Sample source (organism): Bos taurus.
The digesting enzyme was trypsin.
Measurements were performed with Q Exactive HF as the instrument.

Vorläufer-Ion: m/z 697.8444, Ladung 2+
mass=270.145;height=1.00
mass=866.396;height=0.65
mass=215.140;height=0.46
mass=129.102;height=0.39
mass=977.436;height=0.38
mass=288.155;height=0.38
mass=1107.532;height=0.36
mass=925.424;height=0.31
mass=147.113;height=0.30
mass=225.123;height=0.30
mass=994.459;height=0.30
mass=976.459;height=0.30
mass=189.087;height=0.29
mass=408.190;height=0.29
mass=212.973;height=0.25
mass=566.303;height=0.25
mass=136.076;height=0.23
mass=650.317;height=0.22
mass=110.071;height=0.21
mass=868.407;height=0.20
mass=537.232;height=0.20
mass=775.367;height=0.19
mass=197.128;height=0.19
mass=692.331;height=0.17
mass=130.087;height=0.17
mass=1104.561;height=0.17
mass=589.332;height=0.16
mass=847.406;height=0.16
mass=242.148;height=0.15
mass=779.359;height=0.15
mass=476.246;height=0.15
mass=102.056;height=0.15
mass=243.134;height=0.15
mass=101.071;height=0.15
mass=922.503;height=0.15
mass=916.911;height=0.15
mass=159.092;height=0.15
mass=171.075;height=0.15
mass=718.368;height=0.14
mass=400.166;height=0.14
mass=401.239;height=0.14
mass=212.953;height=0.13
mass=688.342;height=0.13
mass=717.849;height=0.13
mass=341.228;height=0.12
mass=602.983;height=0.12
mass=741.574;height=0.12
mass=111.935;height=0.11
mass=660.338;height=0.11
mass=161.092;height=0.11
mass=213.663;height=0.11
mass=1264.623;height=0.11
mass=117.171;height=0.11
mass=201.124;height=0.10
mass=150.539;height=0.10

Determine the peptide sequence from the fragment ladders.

Precursor (2+) at m/z 697.8444: neutral mass 1393.674 Da.

In the y series, reading runs from the C-terminus and begins at water plus a proton (19.018):
y1 147.113: +128.095 = K
y3 408.190: +261.077 = possibly C(+71.04) + S, or M(+15.99) + N (order not shown)
y4 537.232: +129.042 = E
y5 650.317: +113.085 = L/I
y6 779.359: +129.042 = E
y7 866.396: +87.037 = S
y8 994.459: +128.063 = Q
y9 1107.532: +113.073 = L/I
Spacing between the final y ion and MH+: 287.15 = possibly C(+71.04) + L/I, or M + R (order not shown)

We read the b series from the N-terminus, starting from a proton (1.007):
b2 189.087: +188.080 = possibly G + M, or S + T (order not shown)
b3 288.155: +99.068 = V
b4 401.239: +113.084 = L/I

These singly charged ions give only part of the sequence: [188.080]VLQSELE[261.077]K. Each L may be isoleucine.

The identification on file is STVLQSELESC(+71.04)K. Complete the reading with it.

188.080 = ST (calculated 188.080)
261.077 = SC(+71.04) (calculated 261.078)
Calculated mass 1393.676 Da; observed 1393.674 Da.

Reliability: very strong
Peak assignments: {"Q immonium": 101.071, "E immonium": 102.056, "y1-H2O": 129.102, "y1-NH3": 130.087, "y1": 147.113, "a2": 161.092, "b2-H2O": 171.075, "b2": 189.087, "TV internal": 201.124, "LQ internal": 242.148, "b3-H2O": 270.145, "b3": 288.155, "b4": 401.239, "y3": 408.190, "y4": 537.232, "y5": 650.317, "y6": 779.359, "y7": 866.396, "y8": 994.459, "y9": 1107.532}
Probable co-eluting peptide: ELNWDDSKKEEELETAR (3+, m/z 698.00): b2 243.134, y4 476.246, y5 589.332, y6 718.368, y8 976.459